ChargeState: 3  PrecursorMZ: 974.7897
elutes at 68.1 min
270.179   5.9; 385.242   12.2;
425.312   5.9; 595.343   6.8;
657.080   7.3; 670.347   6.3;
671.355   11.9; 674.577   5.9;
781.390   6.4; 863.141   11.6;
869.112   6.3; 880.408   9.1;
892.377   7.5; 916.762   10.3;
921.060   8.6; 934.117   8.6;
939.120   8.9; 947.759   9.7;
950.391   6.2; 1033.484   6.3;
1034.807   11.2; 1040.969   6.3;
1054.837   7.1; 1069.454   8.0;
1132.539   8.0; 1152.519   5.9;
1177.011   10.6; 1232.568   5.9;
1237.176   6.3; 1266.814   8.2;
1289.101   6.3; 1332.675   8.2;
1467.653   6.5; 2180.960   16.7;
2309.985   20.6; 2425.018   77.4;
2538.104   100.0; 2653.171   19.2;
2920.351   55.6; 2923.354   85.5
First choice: TGLLLDEGDSYSAYLMEEHQPTHSTK
Est. probability: 60%
Fragment annotation: 2538.104 -> y22+ | 2425.018 -> y21+ | 2309.985 -> y20+ | 2180.960 -> y19+ | 385.242 -> b4+ | 595.343 -> b6-H2O+ | 1467.653 -> b14-H2O+ | 781.390 -> y7-NH3+ | 670.347 -> y6+

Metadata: The peptides result from digestion with trypsin. The instrument was timsTOF Pro.